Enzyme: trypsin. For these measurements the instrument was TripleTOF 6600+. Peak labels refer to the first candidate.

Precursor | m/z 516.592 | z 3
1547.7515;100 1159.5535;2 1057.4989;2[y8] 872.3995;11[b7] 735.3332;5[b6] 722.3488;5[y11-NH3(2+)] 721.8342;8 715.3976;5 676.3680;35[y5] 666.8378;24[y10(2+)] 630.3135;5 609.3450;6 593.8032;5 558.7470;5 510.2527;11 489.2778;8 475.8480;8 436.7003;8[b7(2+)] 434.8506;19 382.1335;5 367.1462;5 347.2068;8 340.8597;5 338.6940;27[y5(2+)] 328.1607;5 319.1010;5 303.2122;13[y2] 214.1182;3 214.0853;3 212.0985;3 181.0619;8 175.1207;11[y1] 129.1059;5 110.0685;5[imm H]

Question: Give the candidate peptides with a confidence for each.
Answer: SQFKDEHPFEKR
Confidence: very strong

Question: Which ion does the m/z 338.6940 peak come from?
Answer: m/z 338.6940, ion y5(2+), the last 5 residues (PFEKR), charge 2+.

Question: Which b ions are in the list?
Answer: b6 and b7.

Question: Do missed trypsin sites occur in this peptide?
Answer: 2 (after K4 and K11).

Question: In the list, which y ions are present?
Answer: y1, y2, y5, y8 and y10.